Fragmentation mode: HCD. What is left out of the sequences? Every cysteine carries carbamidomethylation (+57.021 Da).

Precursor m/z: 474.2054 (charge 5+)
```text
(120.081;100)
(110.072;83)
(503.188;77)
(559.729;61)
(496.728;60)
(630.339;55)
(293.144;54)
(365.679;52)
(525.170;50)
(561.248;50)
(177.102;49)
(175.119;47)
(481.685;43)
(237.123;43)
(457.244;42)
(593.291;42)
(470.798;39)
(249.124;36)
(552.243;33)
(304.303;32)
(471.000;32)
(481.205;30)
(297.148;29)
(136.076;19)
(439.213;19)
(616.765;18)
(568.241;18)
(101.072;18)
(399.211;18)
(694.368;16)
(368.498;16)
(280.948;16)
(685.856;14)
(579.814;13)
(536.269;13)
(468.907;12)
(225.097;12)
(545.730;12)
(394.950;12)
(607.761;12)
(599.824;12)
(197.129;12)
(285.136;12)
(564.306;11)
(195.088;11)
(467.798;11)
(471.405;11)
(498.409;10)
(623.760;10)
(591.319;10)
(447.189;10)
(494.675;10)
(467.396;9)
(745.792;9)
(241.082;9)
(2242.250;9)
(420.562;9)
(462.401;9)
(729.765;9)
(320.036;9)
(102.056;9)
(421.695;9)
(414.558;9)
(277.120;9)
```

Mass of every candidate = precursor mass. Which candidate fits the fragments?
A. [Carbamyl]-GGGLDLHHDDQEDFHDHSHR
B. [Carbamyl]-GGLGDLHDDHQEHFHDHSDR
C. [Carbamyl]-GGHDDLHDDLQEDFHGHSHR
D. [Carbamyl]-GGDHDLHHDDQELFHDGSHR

Choose C, [Carbamyl]-GGHDDLHDDLQEDFHGHSHR.

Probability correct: 0.99
Annotation: 120.081 is F immonium; 110.072 is H immonium; 503.188 is b9 2+; 559.729 is b10 2+; 496.728 is y8 2+; 293.144 is y7 3+; 365.679 is y6 2+; 525.170 is b5; 561.248 is y9 2+; 175.119 is y1; 593.291 is y5; 470.798 is parent-NH3 5+; 552.243 is y9-H2O 2+; 471.000 is parent-NH3 5+ 13C; 481.205 is internal HDDL; 297.148 is y5 2+; 439.213 is y7 2+; 616.765 is y10-NH3 2+; 101.072 is Q immonium; 399.211 is y3; 536.269 is y4; 225.097 is internal HS; 285.136 is internal FH; 195.088 is internal GH; 623.760 is b11 2+; 745.792 is b13 2+; 102.056 is E immonium